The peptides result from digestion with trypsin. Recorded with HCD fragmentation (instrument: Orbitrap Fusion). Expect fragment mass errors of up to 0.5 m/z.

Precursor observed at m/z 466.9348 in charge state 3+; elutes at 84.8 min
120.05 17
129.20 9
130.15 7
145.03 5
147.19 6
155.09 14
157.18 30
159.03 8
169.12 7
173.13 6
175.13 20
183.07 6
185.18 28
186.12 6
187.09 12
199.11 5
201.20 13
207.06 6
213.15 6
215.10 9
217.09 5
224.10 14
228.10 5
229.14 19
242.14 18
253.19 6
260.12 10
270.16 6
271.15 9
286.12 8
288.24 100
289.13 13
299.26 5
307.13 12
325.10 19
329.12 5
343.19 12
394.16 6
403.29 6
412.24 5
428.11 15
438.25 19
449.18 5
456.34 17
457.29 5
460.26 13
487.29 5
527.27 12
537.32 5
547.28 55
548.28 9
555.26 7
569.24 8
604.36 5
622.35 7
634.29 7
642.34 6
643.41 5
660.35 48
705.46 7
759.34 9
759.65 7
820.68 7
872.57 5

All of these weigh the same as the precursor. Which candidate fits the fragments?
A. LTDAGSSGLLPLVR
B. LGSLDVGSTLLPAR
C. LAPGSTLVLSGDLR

C
Matches among the b and y ions: 5 for A, 8 for B and 13 for C.

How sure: secure, 99%
Annotated peaks: y2 (288.24), y5 (547.28), y6 (660.35), a2 (157.18), b2 (185.18), y1 (175.13), y4 (460.26), b6 (527.27), y5 iso1 (548.28), y7 (759.34), y2-17 (271.15), b7-18 (622.35), y2-18 (270.16), y3 (403.29), y6-18 (642.34), y9^2 (487.29), y8 (872.57)